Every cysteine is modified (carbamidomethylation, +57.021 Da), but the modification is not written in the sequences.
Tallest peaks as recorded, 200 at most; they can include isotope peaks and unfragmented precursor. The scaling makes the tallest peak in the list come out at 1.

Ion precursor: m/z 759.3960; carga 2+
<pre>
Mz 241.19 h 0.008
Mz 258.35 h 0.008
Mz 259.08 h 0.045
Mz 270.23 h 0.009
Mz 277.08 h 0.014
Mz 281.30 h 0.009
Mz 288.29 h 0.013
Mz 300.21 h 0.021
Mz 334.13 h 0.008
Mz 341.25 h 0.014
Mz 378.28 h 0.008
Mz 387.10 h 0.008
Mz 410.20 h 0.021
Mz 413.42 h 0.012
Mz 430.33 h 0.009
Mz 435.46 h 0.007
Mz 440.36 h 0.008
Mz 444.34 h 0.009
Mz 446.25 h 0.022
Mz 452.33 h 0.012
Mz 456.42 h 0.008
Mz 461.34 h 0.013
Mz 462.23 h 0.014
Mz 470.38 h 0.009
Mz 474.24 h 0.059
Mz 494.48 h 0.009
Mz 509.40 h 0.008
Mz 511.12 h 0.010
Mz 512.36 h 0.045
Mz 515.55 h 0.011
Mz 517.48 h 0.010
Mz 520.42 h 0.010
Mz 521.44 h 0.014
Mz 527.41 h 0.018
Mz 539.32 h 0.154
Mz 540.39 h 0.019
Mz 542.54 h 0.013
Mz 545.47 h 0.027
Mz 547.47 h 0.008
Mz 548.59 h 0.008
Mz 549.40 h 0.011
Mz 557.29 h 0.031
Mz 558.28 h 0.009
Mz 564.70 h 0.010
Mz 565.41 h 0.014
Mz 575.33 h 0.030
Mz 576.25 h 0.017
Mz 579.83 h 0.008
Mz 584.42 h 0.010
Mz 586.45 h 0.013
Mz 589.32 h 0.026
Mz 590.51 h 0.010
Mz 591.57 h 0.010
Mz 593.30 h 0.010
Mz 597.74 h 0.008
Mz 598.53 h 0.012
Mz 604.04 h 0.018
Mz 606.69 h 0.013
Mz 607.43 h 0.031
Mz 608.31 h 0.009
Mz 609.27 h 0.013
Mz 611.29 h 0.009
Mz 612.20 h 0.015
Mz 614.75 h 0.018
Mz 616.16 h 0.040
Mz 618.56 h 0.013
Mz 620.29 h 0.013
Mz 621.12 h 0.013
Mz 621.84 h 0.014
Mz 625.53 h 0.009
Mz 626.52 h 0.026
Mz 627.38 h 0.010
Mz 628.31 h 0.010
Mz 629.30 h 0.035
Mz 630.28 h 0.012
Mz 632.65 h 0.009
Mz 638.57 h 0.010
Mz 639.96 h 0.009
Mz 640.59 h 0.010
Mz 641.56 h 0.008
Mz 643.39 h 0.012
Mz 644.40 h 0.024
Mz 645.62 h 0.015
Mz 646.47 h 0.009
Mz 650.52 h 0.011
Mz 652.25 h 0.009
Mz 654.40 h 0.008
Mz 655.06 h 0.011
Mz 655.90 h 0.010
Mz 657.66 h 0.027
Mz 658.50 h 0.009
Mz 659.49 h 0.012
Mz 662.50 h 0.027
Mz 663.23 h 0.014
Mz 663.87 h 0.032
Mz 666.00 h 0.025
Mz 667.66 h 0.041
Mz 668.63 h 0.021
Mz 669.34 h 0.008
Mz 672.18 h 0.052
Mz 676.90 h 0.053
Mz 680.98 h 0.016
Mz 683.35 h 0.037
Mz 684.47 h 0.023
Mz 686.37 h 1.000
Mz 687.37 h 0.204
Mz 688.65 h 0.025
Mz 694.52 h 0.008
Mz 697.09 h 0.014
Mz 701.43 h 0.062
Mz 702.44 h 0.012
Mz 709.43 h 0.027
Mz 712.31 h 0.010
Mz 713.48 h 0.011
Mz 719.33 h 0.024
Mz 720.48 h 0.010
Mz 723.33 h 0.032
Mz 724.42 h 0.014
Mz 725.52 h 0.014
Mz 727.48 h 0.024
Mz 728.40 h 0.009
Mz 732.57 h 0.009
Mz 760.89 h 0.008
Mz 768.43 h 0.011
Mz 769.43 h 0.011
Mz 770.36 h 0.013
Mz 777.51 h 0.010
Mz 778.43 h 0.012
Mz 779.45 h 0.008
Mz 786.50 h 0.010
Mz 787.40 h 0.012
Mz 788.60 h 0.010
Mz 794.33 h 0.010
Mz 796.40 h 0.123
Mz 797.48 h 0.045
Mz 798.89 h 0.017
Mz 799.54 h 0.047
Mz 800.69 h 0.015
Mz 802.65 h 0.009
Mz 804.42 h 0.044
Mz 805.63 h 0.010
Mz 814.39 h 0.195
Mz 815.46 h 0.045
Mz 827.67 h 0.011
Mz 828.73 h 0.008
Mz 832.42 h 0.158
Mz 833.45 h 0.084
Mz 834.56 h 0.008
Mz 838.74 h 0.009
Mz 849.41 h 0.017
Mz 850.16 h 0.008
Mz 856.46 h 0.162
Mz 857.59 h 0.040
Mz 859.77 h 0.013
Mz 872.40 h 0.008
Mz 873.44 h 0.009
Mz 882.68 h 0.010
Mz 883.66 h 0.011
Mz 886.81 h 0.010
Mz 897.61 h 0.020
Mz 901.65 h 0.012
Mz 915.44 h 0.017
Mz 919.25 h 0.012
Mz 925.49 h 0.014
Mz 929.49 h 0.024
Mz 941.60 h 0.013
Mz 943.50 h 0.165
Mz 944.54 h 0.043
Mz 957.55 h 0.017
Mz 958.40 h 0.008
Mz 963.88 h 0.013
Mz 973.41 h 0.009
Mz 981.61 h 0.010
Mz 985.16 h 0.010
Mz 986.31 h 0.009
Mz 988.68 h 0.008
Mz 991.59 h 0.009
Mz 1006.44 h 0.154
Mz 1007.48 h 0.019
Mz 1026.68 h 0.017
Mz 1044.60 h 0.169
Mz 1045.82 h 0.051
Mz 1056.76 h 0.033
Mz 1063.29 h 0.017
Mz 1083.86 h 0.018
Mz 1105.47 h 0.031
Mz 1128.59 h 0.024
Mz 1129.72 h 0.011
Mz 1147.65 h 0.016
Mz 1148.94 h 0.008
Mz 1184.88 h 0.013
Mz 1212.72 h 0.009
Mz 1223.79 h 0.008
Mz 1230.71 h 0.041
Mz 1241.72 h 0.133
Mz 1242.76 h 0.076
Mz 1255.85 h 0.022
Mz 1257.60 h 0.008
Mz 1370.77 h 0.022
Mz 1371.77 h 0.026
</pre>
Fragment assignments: y5 = 589.32 | y6 +P = 686.37 | y7 +I = 799.54 | y8 +G = 856.46 | y9 +S = 943.50 | y10 +T = 1044.60 | y11 +W = 1230.71 | b4 = 474.24 | b5 +T = 575.33 | b7 +SG = 719.33 | b8 +I = 832.42 | b9 +P = 929.49 | b11 +KA = 1128.59 | b12 +L = 1241.72 | b13 +E = 1370.77 | y2-H2O = 259.08 | b5-H2O = 557.29 | b6-H2O = 644.40 | b7-H2O = 701.43 | b8-H2O = 814.39 | a4 = 446.25 | a8 = 804.42 | b5-H2O iso1 = 558.28 | y5 iso1 = 590.51 | y6 iso1 = 687.37 | b7-H2O iso1 = 702.44 | b7 iso1 = 720.48 | y7 iso1 = 800.69 | b8-H2O iso1 = 815.46 | b8 iso1 = 833.45 | y8 iso1 = 857.59 | y9 iso1 = 944.54 | b11 iso1 = 1129.72 | b12 iso1 = 1242.76
ID: SSLWTSGIPKALEE
Confidence: 99%
Mods: none | Monoisotopic mass: 1516.7773 Da | Error: +0.1 ppm | Explained intensity: 52% | Bond coverage: 10 of 13 | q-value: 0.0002 | Protein: cAMP-dependent protein kinase catalytic subunit (pka1, P40376) | Protein positions: 76-89 | Taxon: Schizosaccharomyces pombe | Residues the ladder does not order: S1-L3, K10-A11

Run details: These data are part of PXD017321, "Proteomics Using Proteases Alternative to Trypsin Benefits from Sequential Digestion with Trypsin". Material from Schizosaccharomyces pombe OY26 was analysed. Sample details: strain: oy26; material: whole cell lysate; extract: in-gel digest with GluC. Proteins were subjected to digestion with Glu-C. Fragmentation by CID; spectra measured on LTQ Orbitrap Elite. The fragment scans are low resolution (about ±0.5 m/z).